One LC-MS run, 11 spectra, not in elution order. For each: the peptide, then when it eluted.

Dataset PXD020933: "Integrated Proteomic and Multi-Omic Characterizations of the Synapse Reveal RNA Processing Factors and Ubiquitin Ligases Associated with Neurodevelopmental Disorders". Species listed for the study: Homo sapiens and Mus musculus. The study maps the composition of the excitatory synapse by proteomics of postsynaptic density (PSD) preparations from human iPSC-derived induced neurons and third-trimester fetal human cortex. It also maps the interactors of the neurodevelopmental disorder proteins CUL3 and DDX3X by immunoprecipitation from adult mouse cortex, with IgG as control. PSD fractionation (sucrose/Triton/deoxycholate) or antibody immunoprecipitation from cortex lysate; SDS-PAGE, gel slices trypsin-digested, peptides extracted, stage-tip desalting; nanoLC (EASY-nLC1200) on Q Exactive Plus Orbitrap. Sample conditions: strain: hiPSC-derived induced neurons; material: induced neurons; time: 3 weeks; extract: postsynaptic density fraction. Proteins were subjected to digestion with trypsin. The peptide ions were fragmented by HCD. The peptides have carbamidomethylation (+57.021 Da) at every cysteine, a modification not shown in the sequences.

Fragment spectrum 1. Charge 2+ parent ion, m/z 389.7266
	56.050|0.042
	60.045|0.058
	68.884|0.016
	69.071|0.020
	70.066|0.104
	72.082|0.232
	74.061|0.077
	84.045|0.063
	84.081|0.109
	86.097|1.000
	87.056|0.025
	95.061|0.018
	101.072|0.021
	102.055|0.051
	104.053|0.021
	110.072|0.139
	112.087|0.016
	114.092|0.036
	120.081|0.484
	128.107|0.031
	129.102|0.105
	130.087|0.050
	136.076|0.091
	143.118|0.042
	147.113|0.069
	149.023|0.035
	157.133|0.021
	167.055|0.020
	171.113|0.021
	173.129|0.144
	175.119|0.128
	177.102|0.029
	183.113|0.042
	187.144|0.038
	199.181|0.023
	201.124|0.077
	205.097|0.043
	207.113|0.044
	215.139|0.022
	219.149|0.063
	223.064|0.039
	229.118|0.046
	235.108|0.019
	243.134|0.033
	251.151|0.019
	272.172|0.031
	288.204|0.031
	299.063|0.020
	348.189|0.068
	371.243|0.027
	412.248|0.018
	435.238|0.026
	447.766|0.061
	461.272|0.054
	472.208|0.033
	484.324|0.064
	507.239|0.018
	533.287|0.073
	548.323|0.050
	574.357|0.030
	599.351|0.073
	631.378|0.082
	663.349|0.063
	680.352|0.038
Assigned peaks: 147.113 is y1, 348.189 is y4, 461.272 is y5, 574.357 is y6, 631.378 is y7, 205.097 is b2, 129.102 is y1-18, 130.087 is y1-17, 177.102 is a2, 143.118 is int(GL-28), 171.113 is int(GL), 60.045 is immonium S, 84.081 is immonium K-17, 86.097 is immonium L/I, 120.081 is immonium F
Possible sequences:
1. FGLLGGSK: secure, 99%
tR = 41.4 min

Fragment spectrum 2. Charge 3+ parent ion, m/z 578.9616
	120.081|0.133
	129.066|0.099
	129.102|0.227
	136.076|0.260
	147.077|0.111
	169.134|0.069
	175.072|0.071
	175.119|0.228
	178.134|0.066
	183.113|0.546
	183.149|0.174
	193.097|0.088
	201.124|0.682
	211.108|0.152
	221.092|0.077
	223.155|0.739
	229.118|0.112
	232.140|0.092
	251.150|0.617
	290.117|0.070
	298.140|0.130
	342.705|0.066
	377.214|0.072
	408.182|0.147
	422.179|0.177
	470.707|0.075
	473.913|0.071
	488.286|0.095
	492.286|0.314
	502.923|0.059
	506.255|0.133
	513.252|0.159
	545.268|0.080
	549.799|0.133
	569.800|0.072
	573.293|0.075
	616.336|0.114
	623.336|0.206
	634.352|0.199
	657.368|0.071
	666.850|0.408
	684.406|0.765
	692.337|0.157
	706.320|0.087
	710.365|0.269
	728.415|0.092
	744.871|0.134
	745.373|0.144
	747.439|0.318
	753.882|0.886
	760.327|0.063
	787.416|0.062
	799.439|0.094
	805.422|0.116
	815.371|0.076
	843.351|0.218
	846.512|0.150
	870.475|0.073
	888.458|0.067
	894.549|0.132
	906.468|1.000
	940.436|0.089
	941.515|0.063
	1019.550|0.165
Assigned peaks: 175.119 is y1, 377.214 is y3, 506.255 is y4, 634.352 is y5, 747.439 is y6, 846.512 is y7, 492.286 is y8^2, 549.799 is y9^2, 623.336 is y10^2, 666.850 is y11^2, 710.365 is y12^2, 473.913 is y12^3, 753.882 is y13^2, 502.923 is y13^3, 229.118 is b2, 616.336 is y5-18, 744.871 is y13-18^2, 745.373 is y13-17^2, 211.108 is b2-18, 298.140 is b3-18, 201.124 is a2, 120.081 is immonium F
Possible sequences:
1. EVSSSFDHVIKETTR: secure, 99%
tR = 37.0 min

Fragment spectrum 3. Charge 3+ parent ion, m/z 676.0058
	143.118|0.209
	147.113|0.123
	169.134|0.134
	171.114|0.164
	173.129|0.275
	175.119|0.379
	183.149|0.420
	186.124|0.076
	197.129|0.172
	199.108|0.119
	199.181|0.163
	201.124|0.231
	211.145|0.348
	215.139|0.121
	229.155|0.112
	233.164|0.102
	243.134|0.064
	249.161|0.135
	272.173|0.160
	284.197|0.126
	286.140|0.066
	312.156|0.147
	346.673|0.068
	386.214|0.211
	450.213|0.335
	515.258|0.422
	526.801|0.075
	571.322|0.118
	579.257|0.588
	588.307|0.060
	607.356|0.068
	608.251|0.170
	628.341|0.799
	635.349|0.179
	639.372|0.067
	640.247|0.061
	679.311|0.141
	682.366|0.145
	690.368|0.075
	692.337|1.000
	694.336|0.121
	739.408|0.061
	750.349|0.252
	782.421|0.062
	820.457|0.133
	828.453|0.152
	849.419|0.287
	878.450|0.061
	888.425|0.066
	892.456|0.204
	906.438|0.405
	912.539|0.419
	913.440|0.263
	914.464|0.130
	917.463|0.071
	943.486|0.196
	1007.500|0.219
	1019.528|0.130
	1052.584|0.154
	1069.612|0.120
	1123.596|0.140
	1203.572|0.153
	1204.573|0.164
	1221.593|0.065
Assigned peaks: 175.119 is y1, 450.213 is y3, 579.257 is y4, 692.337 is y5, 346.673 is y5^2, 892.456 is y7, 1007.500 is y8, 750.349 is b7, 849.419 is b8, 906.438 is b9, 1019.528 is b10, 1221.593 is b12, 386.214 is y3-64, 515.258 is y4-64, 628.341 is y5-64, 943.486 is y8-64, 888.425 is b9-18, 1203.572 is b12-18, 286.140 is int(GID), 312.156 is int(PVD), 679.311 is int(PVDFGY), 1204.573 is b12-18 M+1
Possible sequences:
1. APVDFGYVGIDSILEQM[+15.9949]R: secure, 98%
tR = 87.9 min

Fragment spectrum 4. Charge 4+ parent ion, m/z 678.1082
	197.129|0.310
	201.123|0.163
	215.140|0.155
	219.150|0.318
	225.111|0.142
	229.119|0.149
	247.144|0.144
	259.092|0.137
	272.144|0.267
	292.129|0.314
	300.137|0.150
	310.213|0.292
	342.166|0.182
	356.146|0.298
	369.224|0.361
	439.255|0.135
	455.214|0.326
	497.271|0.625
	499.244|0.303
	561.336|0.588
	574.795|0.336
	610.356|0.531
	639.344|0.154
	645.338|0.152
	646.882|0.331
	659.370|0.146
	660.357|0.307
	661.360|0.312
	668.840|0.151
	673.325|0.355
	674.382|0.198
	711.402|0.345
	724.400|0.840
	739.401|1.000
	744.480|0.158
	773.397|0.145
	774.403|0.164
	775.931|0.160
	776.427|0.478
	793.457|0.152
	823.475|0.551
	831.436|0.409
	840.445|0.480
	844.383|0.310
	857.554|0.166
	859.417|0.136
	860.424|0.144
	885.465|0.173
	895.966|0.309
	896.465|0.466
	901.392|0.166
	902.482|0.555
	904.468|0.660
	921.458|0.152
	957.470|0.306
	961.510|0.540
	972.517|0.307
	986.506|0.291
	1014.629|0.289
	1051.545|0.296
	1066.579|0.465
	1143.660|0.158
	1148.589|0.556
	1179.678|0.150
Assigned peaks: 561.336 is y5, 724.400 is y6, 823.475 is y7, 1066.579 is y9, 1179.678 is y10, 646.882 is y11^2, 711.402 is y12^2, 775.931 is y13^2, 840.445 is y14^2, 904.468 is y15^2, 497.271 is b5, 610.356 is b6, 739.401 is b7, 831.436 is y14-18^2, 895.966 is y15-17^2, 310.213 is int(PVI), 439.255 is int(PVIE), 896.465 is y15-17^2 M+1
Possible sequences:
1. DGKPVIEYQEEELLDKVYSSVLR: secure, 99%
tR = 88.7 min

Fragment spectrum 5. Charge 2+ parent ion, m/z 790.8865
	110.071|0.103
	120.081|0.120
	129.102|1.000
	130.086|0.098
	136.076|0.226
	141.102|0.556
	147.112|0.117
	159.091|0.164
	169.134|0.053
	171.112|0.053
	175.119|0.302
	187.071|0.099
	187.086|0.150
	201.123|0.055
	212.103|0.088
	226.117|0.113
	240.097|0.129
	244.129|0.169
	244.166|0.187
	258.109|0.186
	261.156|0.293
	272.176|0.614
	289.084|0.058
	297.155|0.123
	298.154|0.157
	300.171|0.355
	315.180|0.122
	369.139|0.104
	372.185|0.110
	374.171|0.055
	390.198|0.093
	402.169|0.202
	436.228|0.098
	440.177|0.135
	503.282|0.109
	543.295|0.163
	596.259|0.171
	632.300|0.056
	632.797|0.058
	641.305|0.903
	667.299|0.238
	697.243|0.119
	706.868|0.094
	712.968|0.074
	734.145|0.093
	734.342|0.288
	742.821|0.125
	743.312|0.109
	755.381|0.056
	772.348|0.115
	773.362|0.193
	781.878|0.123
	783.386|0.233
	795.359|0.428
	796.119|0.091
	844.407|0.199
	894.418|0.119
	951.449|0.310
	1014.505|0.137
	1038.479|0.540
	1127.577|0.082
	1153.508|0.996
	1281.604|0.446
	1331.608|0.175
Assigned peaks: 175.119 is y1, 436.228 is y3, 596.259 is y4, 667.299 is y5, 795.359 is y6, 951.449 is y8, 1038.479 is y9, 1153.508 is y10, 1281.604 is y11, 641.305 is y11^2, 734.342 is y12^2, 300.171 is b2, 543.295 is b4, 632.300 is y11-18^2, 632.797 is y11-17^2, 272.176 is a2, 781.878 is precursor-18^2, 244.129 is int(KD), 315.180 is int(WK), 372.185 is int(SGVQ), 120.081 is immonium F, 159.091 is immonium W
Possible sequences:
1. LWKDSGVQACFNR: secure, 99%
tR = 40.5 min

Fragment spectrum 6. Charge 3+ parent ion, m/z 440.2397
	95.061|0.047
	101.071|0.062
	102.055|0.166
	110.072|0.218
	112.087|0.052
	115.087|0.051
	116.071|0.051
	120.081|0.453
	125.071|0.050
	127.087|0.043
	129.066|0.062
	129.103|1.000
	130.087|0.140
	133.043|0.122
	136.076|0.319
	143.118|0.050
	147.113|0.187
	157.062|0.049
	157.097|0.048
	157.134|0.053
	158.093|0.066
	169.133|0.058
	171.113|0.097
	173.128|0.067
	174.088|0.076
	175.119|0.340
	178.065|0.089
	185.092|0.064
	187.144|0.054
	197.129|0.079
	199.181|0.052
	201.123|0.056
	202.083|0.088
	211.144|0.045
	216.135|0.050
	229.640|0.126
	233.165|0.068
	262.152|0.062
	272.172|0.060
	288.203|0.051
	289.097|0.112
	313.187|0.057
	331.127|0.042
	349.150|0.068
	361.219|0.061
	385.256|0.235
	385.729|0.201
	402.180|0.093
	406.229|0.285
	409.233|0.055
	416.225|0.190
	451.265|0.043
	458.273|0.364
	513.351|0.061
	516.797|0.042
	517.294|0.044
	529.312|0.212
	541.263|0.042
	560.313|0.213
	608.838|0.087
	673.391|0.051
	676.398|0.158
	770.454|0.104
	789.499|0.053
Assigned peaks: 175.119 is y1, 262.152 is y2, 361.219 is y3, 458.273 is y4, 229.640 is y4^2, 770.454 is y7, 385.729 is y7^2, 289.097 is b2, 402.180 is b3, 158.093 is y1-17, 133.043 is a1, 313.187 is int(PSK), 101.071 is immonium Q, 112.087 is immonium R-17, 120.081 is immonium F
Possible sequences:
1. CQIFPSKPVSR: probable, 90%
tR = 30.1 min

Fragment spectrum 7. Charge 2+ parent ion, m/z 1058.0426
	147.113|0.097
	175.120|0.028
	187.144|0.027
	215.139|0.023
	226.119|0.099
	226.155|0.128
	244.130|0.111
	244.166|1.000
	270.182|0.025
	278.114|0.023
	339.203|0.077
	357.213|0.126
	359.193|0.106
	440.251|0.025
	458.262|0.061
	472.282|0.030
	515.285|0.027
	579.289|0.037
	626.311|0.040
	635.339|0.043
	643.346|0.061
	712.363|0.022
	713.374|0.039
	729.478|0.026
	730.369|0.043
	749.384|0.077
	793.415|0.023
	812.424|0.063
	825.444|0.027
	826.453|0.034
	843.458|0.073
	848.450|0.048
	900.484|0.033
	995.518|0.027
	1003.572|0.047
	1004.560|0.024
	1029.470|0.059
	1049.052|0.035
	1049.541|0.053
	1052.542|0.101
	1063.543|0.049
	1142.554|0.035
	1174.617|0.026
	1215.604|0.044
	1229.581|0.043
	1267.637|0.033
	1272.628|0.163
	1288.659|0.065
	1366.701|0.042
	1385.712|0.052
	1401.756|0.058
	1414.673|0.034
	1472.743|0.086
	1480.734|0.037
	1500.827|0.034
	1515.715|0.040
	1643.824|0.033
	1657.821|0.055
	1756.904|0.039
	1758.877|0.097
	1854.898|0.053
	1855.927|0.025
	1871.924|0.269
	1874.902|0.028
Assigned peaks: 147.113 is y1, 244.166 is y2, 359.193 is y3, 472.282 is y4, 635.339 is y5, 749.384 is y6, 848.450 is y7, 995.518 is y8, 1052.542 is y9, 1215.604 is y10, 1272.628 is y11, 1385.712 is y12, 1472.743 is y13, 1657.821 is y15, 1758.877 is y16, 244.130 is b2, 357.213 is b3, 458.262 is b4, 515.285 is b5, 643.346 is b6, 730.369 is b7, 843.458 is b8, 900.484 is b9, 1063.543 is b10, 1267.637 is b12, 1366.701 is b13, 1480.734 is b14, 1643.824 is b15, 1756.904 is b16, 1871.924 is b17, 226.155 is y2-18, 226.119 is b2-18, 339.203 is b3-18, 440.251 is b4-18, 626.311 is b6-17, 712.363 is b7-18, 825.444 is b8-18, 1854.898 is b17-17, 1049.541 is precursor-17^2, 187.144 is int(IT-28), 215.139 is int(IT), 278.114 is int(NY)
Possible sequences:
1. DKITGQSLGYGFVNYIDPK: secure, 99%
tR = 72.0 min

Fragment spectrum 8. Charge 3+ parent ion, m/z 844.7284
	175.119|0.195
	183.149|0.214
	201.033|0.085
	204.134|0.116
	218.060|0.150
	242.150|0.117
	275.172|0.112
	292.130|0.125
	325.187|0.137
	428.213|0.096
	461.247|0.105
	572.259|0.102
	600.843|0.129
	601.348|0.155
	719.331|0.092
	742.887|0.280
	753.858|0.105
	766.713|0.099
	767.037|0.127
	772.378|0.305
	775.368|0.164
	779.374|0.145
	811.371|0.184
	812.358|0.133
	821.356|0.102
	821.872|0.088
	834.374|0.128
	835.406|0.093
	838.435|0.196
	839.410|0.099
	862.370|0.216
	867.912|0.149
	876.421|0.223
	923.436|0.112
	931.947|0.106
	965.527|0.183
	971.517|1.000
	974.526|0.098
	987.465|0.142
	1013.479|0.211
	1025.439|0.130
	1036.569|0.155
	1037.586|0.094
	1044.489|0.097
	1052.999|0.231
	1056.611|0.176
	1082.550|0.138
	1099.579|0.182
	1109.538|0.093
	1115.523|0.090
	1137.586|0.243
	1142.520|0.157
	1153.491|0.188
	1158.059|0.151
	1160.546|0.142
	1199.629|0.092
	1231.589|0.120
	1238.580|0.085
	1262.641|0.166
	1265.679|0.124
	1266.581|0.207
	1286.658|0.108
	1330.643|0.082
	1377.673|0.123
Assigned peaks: 175.119 is y1, 461.247 is y5, 775.368 is y8, 876.421 is y9, 1013.479 is y10, 1160.546 is y11, 1231.589 is y12, 753.858 is y14^2, 811.371 is y15^2, 867.912 is y16^2, 931.947 is y17^2, 1052.999 is y19^2, 1109.538 is y20^2, 1158.059 is y21^2, 772.378 is y21^3, 218.060 is b2, 572.259 is y11-17^2, 923.436 is y17-17^2, 987.465 is y18-17^2, 1044.489 is y19-17^2, 325.187 is int(PLN)
Possible sequences:
1. GCPLNQQIDFQAFHTNAEGTGAR: secure, 99%
Probably mixed in: IGAADYQPTEQDILR/2 at m/z 845.43, with 242.150 is b3, 428.213 is b5, 971.517 is y8, 1099.579 is y9, 1262.641 is y10, 1377.673 is y11
tR = 56.9 min

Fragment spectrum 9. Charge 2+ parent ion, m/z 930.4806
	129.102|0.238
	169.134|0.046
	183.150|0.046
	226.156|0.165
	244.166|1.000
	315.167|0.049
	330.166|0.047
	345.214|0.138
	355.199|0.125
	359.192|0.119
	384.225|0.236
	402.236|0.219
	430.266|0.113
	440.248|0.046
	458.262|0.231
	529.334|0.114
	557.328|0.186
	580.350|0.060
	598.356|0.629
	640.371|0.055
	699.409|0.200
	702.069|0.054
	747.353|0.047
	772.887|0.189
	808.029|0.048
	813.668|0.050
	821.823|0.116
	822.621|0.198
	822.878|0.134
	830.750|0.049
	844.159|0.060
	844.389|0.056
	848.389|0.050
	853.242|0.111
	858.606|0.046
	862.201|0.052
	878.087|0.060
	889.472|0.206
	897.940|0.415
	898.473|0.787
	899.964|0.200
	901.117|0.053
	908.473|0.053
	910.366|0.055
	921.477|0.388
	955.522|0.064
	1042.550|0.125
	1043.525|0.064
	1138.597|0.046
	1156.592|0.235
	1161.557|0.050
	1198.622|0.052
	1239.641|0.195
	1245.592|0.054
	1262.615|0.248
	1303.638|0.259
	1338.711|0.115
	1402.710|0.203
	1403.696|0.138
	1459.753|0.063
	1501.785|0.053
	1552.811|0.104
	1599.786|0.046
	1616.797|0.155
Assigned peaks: 244.166 is y2, 345.214 is y3, 402.236 is y4, 598.356 is y6, 699.409 is y7, 955.522 is y9, 1042.550 is y10, 1156.592 is y11, 1303.638 is y12, 1402.710 is y13, 1501.785 is y14, 359.192 is b3, 458.262 is b4, 557.328 is b5, 1161.557 is b10, 1262.615 is b11, 1616.797 is b15, 129.102 is y1-18, 226.156 is y2-18, 384.225 is y4-18, 580.350 is y6-18, 1138.597 is y11-18, 1239.641 is y12-64, 1338.711 is y13-64, 440.248 is b4-18, 640.371 is b6-64, 1245.592 is b11-17, 1599.786 is b15-17, 430.266 is a4, 529.334 is a5, 921.477 is precursor-18^2, 330.166 is int(TEV), 355.199 is int(TPVG)
Possible sequences:
1. KTEVVM[+15.9949]NSQQTPVGTPK: secure, 99%
tR = 23.2 min

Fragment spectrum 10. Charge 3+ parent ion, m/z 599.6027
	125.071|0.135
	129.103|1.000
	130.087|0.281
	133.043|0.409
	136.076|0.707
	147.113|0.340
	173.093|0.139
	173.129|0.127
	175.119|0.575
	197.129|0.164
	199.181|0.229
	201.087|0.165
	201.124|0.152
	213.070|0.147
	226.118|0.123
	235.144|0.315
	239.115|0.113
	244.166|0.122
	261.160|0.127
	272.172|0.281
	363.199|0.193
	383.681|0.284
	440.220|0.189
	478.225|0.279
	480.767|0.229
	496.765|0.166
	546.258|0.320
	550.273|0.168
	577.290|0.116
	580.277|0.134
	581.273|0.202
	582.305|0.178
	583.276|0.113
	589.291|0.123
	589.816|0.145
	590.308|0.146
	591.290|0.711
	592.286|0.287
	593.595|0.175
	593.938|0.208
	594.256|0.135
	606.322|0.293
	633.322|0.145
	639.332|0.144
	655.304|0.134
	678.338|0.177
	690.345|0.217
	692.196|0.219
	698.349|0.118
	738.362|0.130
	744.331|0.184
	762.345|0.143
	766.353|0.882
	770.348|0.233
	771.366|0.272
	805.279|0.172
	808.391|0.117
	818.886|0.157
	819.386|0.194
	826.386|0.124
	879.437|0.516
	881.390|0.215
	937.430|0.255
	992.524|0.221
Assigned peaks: 175.119 is y1, 363.199 is y3, 478.225 is y4, 606.322 is y5, 766.353 is y6, 383.681 is y6^2, 879.437 is y7, 440.220 is y7^2, 992.524 is y8, 496.765 is y8^2, 633.322 is y10^2, 690.345 is y11^2, 818.886 is y13^2, 546.258 is y13^3, 692.196 is b5, 805.279 is b6, 589.291 is y5-17, 133.043 is a1, 593.595 is precursor-18^3, 819.386 is y13^2 M+1
Possible sequences:
1. CPCNCLLICKDTSR: secure, 99%
tR = 34.5 min

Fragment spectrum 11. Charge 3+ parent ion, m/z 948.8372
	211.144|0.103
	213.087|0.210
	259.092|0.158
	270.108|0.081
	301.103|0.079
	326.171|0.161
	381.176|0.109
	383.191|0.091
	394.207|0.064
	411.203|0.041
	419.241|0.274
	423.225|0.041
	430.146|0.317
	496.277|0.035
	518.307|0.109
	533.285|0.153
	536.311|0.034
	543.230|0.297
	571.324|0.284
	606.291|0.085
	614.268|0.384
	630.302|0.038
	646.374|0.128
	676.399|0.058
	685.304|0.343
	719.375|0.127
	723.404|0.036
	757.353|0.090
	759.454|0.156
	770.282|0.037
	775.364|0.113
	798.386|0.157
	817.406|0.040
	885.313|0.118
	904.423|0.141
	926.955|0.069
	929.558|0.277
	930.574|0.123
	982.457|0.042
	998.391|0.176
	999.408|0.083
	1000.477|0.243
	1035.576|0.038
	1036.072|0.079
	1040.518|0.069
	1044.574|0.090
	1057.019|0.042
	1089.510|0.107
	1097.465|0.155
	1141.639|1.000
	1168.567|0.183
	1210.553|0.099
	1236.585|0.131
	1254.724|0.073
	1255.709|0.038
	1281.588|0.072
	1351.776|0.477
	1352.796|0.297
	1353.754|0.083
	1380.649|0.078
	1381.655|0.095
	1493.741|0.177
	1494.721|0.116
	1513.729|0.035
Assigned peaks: 419.241 is y3, 518.307 is y4, 646.374 is y5, 759.454 is y6, 929.558 is y8, 1141.639 is y10, 571.324 is y10^2, 1254.724 is y11, 1351.776 is y12, 676.399 is y12^2, 1035.576 is y20^2, 775.364 is b7, 1000.477 is b10, 1168.567 is b12, 1380.649 is b14, 1493.741 is b15, 757.353 is b7-18, 982.457 is b10-18, 211.144 is int(LP), 213.087 is int(PD), 270.108 is int(PDG), 326.171 is int(PDL), 381.176 is int(PAPD), 383.191 is int(LPDG), 394.207 is int(PGAPA), 423.225 is int(PDLP), 496.277 is int(PDGLL), 536.311 is int(PDLPL), 1036.072 is y20^2 M+1, 1381.655 is b14 M+1
Possible sequences:
1. GPVYTEQPGAPAPDLPLPDGLLQVPFR: secure, 99%
tR = 98.5 min